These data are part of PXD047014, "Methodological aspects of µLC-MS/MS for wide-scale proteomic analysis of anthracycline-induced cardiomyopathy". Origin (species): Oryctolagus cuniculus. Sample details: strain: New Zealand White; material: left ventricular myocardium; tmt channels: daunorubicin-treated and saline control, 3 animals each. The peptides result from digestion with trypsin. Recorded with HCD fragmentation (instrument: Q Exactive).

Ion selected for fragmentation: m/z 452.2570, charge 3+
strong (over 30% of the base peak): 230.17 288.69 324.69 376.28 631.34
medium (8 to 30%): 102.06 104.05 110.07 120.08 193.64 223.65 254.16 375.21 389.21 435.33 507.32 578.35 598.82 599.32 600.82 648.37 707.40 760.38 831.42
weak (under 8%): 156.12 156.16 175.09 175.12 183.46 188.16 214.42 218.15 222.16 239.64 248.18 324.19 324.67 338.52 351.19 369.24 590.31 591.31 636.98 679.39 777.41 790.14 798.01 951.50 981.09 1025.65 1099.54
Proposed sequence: [TMT6plex]-RFDEAMK[TMT6plex]
Estimated confidence: probable
Elemental formula: C54[13C]8H101N13[15N]2O16S
Error: +0.8 ppm
Explained intensity: 61%
Cleavages seen: 5 of 6
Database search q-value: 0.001
Protein's organism: Oryctolagus cuniculus
Annotated peaks:
* 102.06 = immonium E
* 104.05 = immonium M
* 120.08 = immonium F
* 193.64 = b1^2
* 230.17 = cleaved tag
* 254.16 = y2^2
* 324.69 = b3^2
* 376.28 = y1
* 389.21 = b4^2
* 507.32 = y2
* 578.35 = y3
* 631.34 = b3-NH3
* 648.37 = b3
* 707.40 = y4
* 760.38 = b4-NH3
* 777.41 = b4
* 831.42 = b5-NH3